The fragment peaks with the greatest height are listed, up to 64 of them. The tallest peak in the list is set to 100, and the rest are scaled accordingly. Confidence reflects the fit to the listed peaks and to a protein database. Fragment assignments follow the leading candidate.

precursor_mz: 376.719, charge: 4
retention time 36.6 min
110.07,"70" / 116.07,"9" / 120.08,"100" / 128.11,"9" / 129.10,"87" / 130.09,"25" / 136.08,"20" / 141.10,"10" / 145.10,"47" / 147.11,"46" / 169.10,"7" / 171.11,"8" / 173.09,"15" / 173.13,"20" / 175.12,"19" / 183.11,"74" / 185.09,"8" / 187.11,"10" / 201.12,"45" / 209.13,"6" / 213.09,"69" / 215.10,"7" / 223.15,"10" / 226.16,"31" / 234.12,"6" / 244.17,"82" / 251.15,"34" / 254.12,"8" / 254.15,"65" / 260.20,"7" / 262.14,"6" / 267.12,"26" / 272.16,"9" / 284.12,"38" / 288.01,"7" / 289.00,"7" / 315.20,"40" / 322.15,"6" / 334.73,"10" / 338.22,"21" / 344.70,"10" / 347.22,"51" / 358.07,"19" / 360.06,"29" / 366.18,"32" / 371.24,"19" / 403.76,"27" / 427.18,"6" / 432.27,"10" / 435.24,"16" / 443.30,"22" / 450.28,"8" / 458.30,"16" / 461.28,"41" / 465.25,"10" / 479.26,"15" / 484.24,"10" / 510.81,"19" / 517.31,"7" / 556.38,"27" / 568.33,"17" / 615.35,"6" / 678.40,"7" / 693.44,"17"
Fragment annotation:
129.10 → y1-H2O
244.17 → y2
183.11 → b2-H2O
110.07 → imm(H)
213.09 → internal-PD
254.15 → b3-H2O
347.22 → y6++
145.10 → internal-TA-CO
147.11 → y1
201.12 → b2
461.28 → y8++
315.20 → y3
284.12 → internal-APD
251.15 → internal-LH
366.18 → internal-DLH
226.16 → y2-H2O
403.76 → y7++
556.38 → y5
130.09 → y1-NH3
443.30 → y4
173.13 → a2
510.81 → y9++
568.33 → y10++
693.44 → y6
173.09 → internal-TA
479.26 → internal-DLHL
223.15 → internal-LH-CO
141.10 → internal-AP-CO
465.25 → internal-VDLH
484.24 → b5
187.11 → internal-DV-CO
272.16 → b3
185.09 → internal-PD-CO
450.28 → internal-HLKA
215.10 → internal-DV
169.10 → internal-AP
427.18 → internal-PDVD
Candidate: VTAPDVDLHLKAPK (99%)
Modifications: none; Formula: C68H114N18O20; Theoretical neutral mass: 1502.8457 Da; Share of listed intensity explained: 74%; Bonds covered: 12 of 13; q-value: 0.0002; Protein match: Neuroblast differentiation-associated protein AHNAK (AHNAK, Q09666); Protein positions: 4916-4929; Measured neutral mass: 1502.847 Da; Stretches of unproven order: V1-T2

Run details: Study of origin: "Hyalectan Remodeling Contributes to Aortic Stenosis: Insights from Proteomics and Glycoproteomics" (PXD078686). The material is from Homo sapiens. Recorded for this sample: material: aortic valve leaflet; extract: 4 M guanidine hydrochloride extract (core matrisome), deglycosylated. Peptides were generated by digestion with trypsin. Setup: Q Exactive HF, HCD.